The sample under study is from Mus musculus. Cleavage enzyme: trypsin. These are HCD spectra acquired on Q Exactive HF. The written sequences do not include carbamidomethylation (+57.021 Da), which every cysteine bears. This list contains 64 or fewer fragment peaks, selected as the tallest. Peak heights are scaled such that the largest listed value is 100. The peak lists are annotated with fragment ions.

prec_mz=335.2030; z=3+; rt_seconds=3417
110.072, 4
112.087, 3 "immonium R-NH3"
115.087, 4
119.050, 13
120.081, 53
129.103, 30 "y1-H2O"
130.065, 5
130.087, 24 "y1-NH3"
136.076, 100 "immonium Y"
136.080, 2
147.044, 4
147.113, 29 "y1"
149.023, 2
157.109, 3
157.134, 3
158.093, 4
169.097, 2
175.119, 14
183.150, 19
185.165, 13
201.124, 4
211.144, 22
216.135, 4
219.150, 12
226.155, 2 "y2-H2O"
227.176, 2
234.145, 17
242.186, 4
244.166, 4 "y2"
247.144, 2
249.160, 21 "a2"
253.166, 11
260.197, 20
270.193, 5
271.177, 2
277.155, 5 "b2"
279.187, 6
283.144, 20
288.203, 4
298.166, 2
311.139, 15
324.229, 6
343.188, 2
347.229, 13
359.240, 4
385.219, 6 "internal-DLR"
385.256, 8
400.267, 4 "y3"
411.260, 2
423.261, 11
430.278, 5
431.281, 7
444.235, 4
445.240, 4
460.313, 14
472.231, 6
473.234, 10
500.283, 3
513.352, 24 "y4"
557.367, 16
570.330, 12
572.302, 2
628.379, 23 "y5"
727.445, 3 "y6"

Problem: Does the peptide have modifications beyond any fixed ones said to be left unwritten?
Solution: None to report.

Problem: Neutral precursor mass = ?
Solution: The calculation (m/z − 1.00728) × 3 returns 1002.587 Da.

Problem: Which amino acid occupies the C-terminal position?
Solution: Lysine [K].

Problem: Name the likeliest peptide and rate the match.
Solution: YLVDLRPK, secure, 99%

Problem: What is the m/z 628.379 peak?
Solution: The ion at m/z 628.379 is y5, corresponding to the last 5 residues (DLRPK), charge 1+.

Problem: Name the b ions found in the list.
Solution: b2.

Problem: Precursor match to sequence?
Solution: Taking 335.2027 as the calculated m/z, the error equals +0.9 ppm.

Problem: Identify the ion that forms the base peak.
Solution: The m/z 136.076 peak is immonium Y, meaning the immonium ion of tyrosine.